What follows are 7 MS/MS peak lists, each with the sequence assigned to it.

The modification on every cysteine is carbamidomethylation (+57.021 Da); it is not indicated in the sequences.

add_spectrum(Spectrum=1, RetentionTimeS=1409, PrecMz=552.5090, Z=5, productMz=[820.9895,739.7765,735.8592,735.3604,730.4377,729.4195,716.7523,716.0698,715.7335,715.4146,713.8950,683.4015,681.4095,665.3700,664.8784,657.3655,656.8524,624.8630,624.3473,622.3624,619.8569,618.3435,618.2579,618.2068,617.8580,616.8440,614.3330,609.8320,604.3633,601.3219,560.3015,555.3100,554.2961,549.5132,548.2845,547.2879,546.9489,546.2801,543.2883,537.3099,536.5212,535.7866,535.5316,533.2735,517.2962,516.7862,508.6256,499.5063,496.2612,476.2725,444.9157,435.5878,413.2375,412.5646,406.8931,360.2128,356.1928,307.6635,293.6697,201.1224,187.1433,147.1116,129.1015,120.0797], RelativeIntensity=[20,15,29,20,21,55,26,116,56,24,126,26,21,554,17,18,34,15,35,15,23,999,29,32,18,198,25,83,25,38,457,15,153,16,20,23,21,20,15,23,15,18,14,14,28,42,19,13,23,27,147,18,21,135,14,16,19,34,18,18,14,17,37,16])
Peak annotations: 147.1116 is y_1, 516.7862 is y_10 2+, 560.3015 is y_11 2+, 616.8440 is y_12 2+, 665.3700 is y_13 2+, 713.8950 is y_14 2+, 476.2725 is y_14 3+, 508.6256 is y_15 3+, 683.4015 is y_20 3+, 715.7335 is y_21 3+, 543.2883 is b_4, 614.3330 is b_5, 307.6635 is b_5 2+, 356.1928 is b_6 2+, 618.3435 is b_11 2+, 412.5646 is b_11 3+, 444.9157 is b_12 3+, 129.1015 is y_1-H2O, 201.1224 is y_2-NH3, 681.4095 is y_6-NH3, 656.8524 is y_13-NH3 2+, 609.8320 is b_11-NH3 2+, 622.3624 is internal-PSLRPA, 716.0698 is y_21 3+ 13C
Candidates, best first:
  KREEAPSLRPAPPPISGGGYRARPAK, 0.90
Chemical formula: C121H200N40O34
Precursor error: -2.3 ppm
From protein: Fibrinogen beta chain (FGB, P02675)
Position in protein: 52-77
Precursor neutral mass: 2757.509 Da

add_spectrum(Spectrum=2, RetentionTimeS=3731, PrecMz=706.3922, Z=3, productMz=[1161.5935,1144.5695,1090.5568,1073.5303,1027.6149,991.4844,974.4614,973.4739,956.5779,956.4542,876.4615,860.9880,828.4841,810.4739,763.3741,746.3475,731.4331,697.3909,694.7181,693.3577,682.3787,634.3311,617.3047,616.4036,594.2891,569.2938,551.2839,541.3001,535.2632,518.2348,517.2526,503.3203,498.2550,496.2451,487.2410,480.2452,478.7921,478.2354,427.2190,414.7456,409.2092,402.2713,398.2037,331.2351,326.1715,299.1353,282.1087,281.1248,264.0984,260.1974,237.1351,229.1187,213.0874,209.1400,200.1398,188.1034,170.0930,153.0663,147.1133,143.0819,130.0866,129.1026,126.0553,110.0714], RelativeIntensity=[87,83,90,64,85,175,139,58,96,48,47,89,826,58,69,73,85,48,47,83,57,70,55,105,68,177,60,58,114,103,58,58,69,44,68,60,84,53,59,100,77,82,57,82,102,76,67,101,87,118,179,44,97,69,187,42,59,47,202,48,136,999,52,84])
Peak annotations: 147.1133 is y_1, 260.1974 is y_2, 331.2351 is y_3, 402.2713 is y_4, 503.3203 is y_5, 616.4036 is y_6, 731.4331 is y_7, 828.4841 is y_8, 414.7456 is y_8 2+, 956.5779 is y_9, 478.7921 is y_9 2+, 1027.6149 is y_10, 299.1353 is b_2, 398.2037 is b_3, 535.2632 is b_4, 634.3311 is b_5, 763.3741 is b_6, 876.4615 is b_7, 991.4844 is b_8, 496.2451 is b_8 2+, 1090.5568 is b_9, 1161.5935 is b_10, 129.1026 is y_1-H2O, 130.0866 is y_1-NH3, 810.4739 is y_8-H2O, 281.1248 is b_2-H2O, 282.1087 is b_2-NH3, 517.2526 is b_4-H2O, 518.2348 is b_4-NH3, 617.3047 is b_5-NH3, 746.3475 is b_6-NH3, 973.4739 is b_8-H2O, 974.4614 is b_8-NH3, 487.2410 is b_8-H2O 2+, 1073.5303 is b_9-NH3, 1144.5695 is b_10-NH3, 143.0819 is a_1, 200.1398 is internal-AK, 209.1400 is internal-VH-CO, 213.0874 is internal-PD, 229.1187 is internal-VE, 237.1351 is internal-VH, 326.1715 is internal-PDL, 427.2190 is internal-PDLT, 498.2550 is internal-PDLTA, 569.2938 is internal-PDLTAA, 110.0714 is imm H
Candidates, best first:
  [Acetyl]-QQVHVELDVAKPDLTAALK, 0.99
Chemical formula: C94H157N25O30
Precursor error: +0.9 ppm
From protein: Glial fibrillary acidic protein (GFAP, P14136)
Position in protein: 218-236
Precursor neutral mass: 2116.155 Da

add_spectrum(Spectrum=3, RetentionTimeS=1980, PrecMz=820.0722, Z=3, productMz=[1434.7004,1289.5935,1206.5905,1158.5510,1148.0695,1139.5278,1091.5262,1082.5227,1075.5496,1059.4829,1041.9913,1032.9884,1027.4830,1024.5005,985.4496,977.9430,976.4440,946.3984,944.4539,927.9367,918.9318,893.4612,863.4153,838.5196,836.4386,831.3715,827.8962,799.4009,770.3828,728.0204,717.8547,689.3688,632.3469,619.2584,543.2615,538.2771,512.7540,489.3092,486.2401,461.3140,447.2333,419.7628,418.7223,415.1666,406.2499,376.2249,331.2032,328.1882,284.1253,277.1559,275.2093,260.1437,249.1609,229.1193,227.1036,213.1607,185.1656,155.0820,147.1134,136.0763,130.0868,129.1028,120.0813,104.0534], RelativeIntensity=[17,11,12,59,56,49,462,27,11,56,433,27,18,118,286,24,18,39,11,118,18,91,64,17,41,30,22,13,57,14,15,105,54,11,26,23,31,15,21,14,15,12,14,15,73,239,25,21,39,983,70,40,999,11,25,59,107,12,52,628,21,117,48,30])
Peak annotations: 147.1134 is y_1, 275.2093 is y_2, 406.2499 is y_3, 632.3469 is y_5, 689.3688 is y_6, 836.4386 is y_7, 418.7223 is y_7 2+, 893.4612 is y_8, 447.2333 is y_8 2+, 1024.5005 is y_9, 512.7540 is y_9 2+, 1139.5278 is y_10, 770.3828 is y_13 2+, 827.8962 is y_14 2+, 863.4153 is y_15 2+, 927.9367 is y_16 2+, 985.4496 is y_17 2+, 1041.9913 is y_18 2+, 1091.5262 is y_19 2+, 728.0204 is y_19 3+, 1148.0695 is y_20 2+, 277.1559 is b_2, 376.2249 is b_3, 489.3092 is b_4, 1075.5496 is b_9, 538.2771 is b_9 2+, 1206.5905 is b_10, 1434.7004 is b_12, 717.8547 is b_12 2+, 129.1028 is y_1-H2O, 130.0868 is y_1-NH3, 918.9318 is y_16-H2O 2+, 976.4440 is y_17-H2O 2+, 1032.9884 is y_18-H2O 2+, 1082.5227 is y_19-H2O 2+, 249.1609 is a_2, 461.3140 is a_4, 155.0820 is internal-GP, 185.1656 is internal-LV-CO, 213.1607 is internal-LV, 227.1036 is internal-PE, 229.1193 is internal-LD, 260.1437 is internal-MK, 284.1253 is internal-GPE, 328.1882 is internal-VLD, 415.1666 is internal-GPEM, 486.2401 is internal-PEMK, 104.0534 is imm M, 120.0813 is imm F, 136.0763 is imm Y
Candidates, best first:
  YLVLDEADRMLDMGFGPEMKK, 0.99
Chemical formula: C108H172N26O33S3
Precursor error: +8.4 ppm
From protein: Probable ATP-dependent RNA helicase DDX4 (DDX4, Q9NQI0)
Position in protein: 442-462
Precursor neutral mass: 2457.195 Da

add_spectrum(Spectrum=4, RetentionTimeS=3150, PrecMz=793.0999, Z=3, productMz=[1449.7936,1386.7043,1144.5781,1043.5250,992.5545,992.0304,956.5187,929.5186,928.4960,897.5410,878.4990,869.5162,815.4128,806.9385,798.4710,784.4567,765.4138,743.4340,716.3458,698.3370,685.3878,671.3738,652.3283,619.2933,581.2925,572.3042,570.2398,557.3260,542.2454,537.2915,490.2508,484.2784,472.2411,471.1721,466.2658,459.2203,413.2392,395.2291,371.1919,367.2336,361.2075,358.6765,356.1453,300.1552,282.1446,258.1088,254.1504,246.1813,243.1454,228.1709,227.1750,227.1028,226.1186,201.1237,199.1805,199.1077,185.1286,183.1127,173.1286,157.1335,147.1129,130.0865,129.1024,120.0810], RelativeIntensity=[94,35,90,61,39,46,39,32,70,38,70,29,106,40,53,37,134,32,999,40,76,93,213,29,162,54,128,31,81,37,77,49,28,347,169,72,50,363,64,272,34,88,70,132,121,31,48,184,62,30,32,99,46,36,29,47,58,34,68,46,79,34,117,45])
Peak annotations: 147.1129 is y_1, 246.1813 is y_2, 361.2075 is y_3, 490.2508 is y_4, 619.2933 is y_5, 716.3458 is y_6, 358.6765 is y_6 2+, 815.4128 is y_7, 928.4960 is y_8, 1043.5250 is y_9, 1144.5781 is y_10, 1386.7043 is y_12, 806.9385 is y_14 2+, 956.5187 is y_17 2+, 992.0304 is y_18 2+, 282.1446 is b_3, 395.2291 is b_4, 466.2658 is b_5, 581.2925 is b_6, 652.3283 is b_7, 765.4138 is b_8, 878.4990 is b_9, 1449.7936 is b_14, 129.1024 is y_1-H2O, 130.0865 is y_1-NH3, 228.1709 is y_2-H2O, 472.2411 is y_4-H2O, 698.3370 is y_6-H2O, 183.1127 is a_2, 254.1504 is a_3, 367.2336 is a_4, 157.1335 is internal-AL-CO, 185.1286 is internal-AL, 199.1077 is internal-PE-CO, 199.1805 is internal-IL-CO, 227.1028 is internal-PE, 227.1750 is internal-IL, 243.1454 is internal-NK, 258.1088 is internal-ADA, 300.1552 is internal-LAD, 356.1453 is internal-PEE, 371.1919 is internal-ALAD, 413.2392 is internal-DAIL, 459.2203 is internal-NKTD, 471.1721 is internal-PEED, 570.2398 is internal-PEEDV
Candidates, best first:
  [Gln->pyro-Glu]-QVALADAILINKTDLVPEEDVK, 0.99
Chemical formula: C106H177N25O36
Precursor error: -0.4 ppm
Precursor neutral mass: 2376.278 Da

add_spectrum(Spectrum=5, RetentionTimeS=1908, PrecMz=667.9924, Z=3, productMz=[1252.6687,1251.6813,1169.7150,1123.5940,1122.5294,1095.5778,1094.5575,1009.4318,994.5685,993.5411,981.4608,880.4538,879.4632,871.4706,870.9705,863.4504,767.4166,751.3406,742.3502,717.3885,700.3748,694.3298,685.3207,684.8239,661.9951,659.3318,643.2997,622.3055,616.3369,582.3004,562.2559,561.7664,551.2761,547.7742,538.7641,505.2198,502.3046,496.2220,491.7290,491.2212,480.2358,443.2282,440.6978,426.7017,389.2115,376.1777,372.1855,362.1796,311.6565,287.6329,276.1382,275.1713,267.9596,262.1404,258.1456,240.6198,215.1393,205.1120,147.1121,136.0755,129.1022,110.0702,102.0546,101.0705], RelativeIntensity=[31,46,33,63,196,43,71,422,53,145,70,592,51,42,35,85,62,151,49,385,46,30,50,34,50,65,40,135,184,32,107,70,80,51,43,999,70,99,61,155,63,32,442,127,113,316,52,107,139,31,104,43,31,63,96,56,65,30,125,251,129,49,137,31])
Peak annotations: 147.1121 is y_1, 275.1713 is y_2, 389.2115 is y_3, 502.3046 is y_4, 616.3369 is y_5, 717.3885 is y_6, 880.4538 is y_7, 993.5411 is y_8, 480.2358 is b_4, 240.6198 is b_4 2+, 551.2761 is b_5, 276.1382 is b_5 2+, 622.3055 is b_6, 311.6565 is b_6 2+, 751.3406 is b_7, 376.1777 is b_7 2+, 440.6978 is b_8 2+, 1009.4318 is b_9, 505.2198 is b_9 2+, 1122.5294 is b_10, 561.7664 is b_10 2+, 643.2997 is b_11 2+, 129.1022 is y_1-H2O, 258.1456 is y_2-NH3, 372.1855 is y_3-NH3, 700.3748 is y_6-NH3, 496.2220 is b_9-H2O 2+, 684.8239 is b_12-H2O 2+, 661.9951 is prec-H2O 3+, 443.2282 is internal-TNLN, 101.0705 is imm Q, 102.0546 is imm E, 110.0702 is imm H, 136.0755 is imm Y, 685.3207 is b_12-H2O 2+ 13C
Candidates, best first:
  DARHAAEEEIYTNLNQK, 0.99
Chemical formula: C84H132N26O31
Precursor error: +0.1 ppm
From protein: Exocyst complex component 6B (EXOC6B, Q9Y2D4)
Position in protein: 601-617
Precursor neutral mass: 2000.955 Da

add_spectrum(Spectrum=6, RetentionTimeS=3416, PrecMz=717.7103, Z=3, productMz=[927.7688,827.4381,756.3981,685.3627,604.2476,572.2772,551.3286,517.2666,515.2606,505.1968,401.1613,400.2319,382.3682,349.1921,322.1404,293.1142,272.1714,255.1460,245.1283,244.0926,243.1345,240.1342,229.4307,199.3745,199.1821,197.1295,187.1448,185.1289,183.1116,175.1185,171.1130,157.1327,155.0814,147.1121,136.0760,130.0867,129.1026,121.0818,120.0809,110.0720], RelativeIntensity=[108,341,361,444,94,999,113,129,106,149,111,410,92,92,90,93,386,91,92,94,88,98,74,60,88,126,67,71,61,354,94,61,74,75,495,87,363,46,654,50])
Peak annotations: 175.1185 is y_1, 272.1714 is y_2, 400.2319 is y_3, 515.2606 is y_4, 572.2772 is y_5, 685.3627 is y_6, 756.3981 is y_7, 827.4381 is y_8, 255.1460 is y_2-NH3, 505.1968 is b_4-H2O, 157.1327 is internal-AL-CO, 171.1130 is internal-LG, 185.1289 is internal-AL, 244.0926 is internal-DQ, 293.1142 is internal-YE, 120.0809 is imm F, 136.0760 is imm Y
Candidates, best first:
  ETYEVLLSFIQAALGDQPR as its M+1 isotope, 0.90
Chemical formula: C97H152N24O31
From protein: U5 small nuclear ribonucleoprotein 200 kDa helicase (SNRNP200, O75643)
Position in protein: 111-129
Precursor neutral mass: 2150.109 Da (M+1 peak)

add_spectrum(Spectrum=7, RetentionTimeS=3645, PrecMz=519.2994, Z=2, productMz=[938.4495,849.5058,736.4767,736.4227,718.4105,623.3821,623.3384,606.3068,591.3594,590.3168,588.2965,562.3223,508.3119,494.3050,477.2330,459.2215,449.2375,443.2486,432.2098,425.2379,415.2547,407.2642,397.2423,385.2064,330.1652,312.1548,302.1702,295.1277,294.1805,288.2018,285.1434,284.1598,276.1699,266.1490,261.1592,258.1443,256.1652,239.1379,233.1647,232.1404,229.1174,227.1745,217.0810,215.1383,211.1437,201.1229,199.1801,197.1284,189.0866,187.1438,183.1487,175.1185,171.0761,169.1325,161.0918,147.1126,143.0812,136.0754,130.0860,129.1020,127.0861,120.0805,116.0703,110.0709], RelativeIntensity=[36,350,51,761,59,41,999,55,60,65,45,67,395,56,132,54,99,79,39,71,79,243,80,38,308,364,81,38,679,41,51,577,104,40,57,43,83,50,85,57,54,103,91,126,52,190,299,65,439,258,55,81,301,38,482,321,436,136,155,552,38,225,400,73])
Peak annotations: 147.1126 is y_1, 294.1805 is y_2, 407.2642 is y_3, 508.3119 is y_4, 623.3384 is y_5, 736.4227 is y_6, 849.5058 is y_7, 189.0866 is b_2, 302.1702 is b_3, 415.2547 is b_4, 129.1020 is y_1-H2O, 130.0860 is y_1-NH3, 276.1699 is y_2-H2O, 606.3068 is y_5-NH3, 718.4105 is y_6-H2O, 171.0761 is b_2-H2O, 284.1598 is b_3-H2O, 397.2423 is b_4-H2O, 161.0918 is a_2, 187.1438 is internal-TL-CO, 197.1284 is internal-TL-H2O, 199.1801 is internal-LI-CO, 201.1229 is internal-IN[Deamidated]-CO, 215.1383 is internal-TL, 217.0810 is internal-N[Deamidated]T, 227.1745 is internal-LI, 229.1174 is internal-IN[Deamidated], 233.1647 is internal-LF-CO, 261.1592 is internal-LF, 312.1548 is internal-IN[Deamidated]T-H2O, 330.1652 is internal-IN[Deamidated]T, 443.2486 is internal-TLIN[Deamidated], 477.2330 is internal-N[Deamidated]TLF, 120.0805 is imm F
Candidates, best first:
  STLIN[Deamidated]TLFK, 0.99
Chemical formula: C48H80N10O15
Precursor error: +3.6 ppm
From protein: Septin-9 (SEPTIN9, Q9UHD8)
Position in protein: 312-320
Precursor neutral mass: 1036.584 Da

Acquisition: Species sampled: Homo sapiens. The proteins underwent trypsin digestion. Dissociation method: HCD.